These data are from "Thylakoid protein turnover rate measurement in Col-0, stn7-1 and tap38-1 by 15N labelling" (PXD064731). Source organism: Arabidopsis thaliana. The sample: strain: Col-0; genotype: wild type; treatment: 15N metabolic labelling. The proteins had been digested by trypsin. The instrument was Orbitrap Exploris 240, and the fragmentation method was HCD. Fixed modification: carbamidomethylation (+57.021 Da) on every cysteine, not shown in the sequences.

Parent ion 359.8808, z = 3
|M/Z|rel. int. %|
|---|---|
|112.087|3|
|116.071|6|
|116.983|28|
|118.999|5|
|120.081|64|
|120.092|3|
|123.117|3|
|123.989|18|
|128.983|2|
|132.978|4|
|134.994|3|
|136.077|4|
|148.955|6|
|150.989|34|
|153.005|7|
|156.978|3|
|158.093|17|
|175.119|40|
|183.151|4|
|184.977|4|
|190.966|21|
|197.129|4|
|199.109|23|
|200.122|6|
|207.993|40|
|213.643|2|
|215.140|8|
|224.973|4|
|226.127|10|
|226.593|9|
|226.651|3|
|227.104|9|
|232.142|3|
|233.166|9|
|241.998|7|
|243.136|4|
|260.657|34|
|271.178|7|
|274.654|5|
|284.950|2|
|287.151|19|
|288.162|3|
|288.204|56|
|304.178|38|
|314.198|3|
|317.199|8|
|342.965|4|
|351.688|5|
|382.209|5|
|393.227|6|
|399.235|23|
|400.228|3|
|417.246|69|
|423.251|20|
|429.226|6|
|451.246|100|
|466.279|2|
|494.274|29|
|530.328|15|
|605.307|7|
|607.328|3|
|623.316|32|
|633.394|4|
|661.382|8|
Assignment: FRFPLELR
How sure: 0.99
Other possibilities: none close
Modifications: none; Chemical formula: C52H80N14O11; Intensity explained: 55%; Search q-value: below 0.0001
Explained peaks: 451.246 -> b3, 417.246 -> y3, 120.081 -> Imm-F, 288.204 -> y2, 175.119 -> y1, 304.178 -> b2, 399.235 -> y3-H2O, 423.251 -> a3, 287.151 -> b2-NH3, 158.093 -> y1-NH3, 530.328 -> y4, 226.127 -> b3^2, 661.382 -> b5, 215.140 -> int. LE-CO, 271.178 -> y2-NH3, 200.122 -> y3-H2O^2, 274.654 -> b4^2, 243.136 -> int. LE, 112.087 -> Imm-R-NH3, 314.198 -> y5^2